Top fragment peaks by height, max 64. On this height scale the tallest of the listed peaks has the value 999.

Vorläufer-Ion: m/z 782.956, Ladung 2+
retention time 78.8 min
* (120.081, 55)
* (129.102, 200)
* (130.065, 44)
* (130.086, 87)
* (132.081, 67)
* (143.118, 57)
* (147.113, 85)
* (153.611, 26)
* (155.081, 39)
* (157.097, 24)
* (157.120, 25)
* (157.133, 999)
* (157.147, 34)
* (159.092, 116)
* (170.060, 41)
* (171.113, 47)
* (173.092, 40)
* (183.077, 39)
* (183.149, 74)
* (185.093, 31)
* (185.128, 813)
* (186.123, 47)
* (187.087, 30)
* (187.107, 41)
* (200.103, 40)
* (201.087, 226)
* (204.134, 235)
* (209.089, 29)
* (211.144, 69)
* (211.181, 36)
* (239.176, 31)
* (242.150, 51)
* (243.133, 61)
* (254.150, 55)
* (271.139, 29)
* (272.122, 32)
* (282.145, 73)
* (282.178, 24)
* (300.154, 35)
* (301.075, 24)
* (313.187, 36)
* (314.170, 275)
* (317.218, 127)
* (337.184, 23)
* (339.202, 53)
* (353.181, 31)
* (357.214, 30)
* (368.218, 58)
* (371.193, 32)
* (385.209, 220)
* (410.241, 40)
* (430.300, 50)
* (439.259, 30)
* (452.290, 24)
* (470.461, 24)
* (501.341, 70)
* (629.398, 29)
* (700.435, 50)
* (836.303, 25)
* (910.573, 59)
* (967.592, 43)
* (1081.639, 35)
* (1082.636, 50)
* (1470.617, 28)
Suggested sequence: AIEAVNGPIAQALLGK, probability 0.50 or ALEAVNGPIAQALLGK, probability 0.50
The sequence fits with Ile and with Leu.
Observed mass: 1563.897 Da
Fragment annotation for the leading candidate:
y1-18 129.102
y1-17 130.086
int. AV-28 143.118
y1 147.113
int. GP 155.081
a2 157.133
int. AV 171.113
int. EA-28 173.092
int. EA-18 183.077
int. PI-28 183.149
b2 185.128
y2-18 186.123
y2-17 187.107
int. AQ 200.103
int. EA 201.087
y2 204.134
int. PI 211.144
int. IE 243.133
int. VNG 271.139
int. EAV-18 282.145
int. PIA 282.178
int. EAV 300.154
int. IAQ 313.187
b3 314.170
y3 317.218
int. GPIA 339.202
a4 357.214
b4 385.209
int. PIAQ 410.241
y4 430.300
y5 501.341
y6 629.398
y7 700.435
y9 910.573
y10 967.592
y11 1081.639

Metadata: Organisms in this study: Aeromonas bestiarum and Aeromonas rivuli. Recorded for this sample: strain: DSM 13956; material: culture supernatant (secretome); medium: M9 minimal medium with amorphous chitin 0.5 g/L. Proteins were proteolysed with trypsin. Instrument: Q Exactive HF, HCD.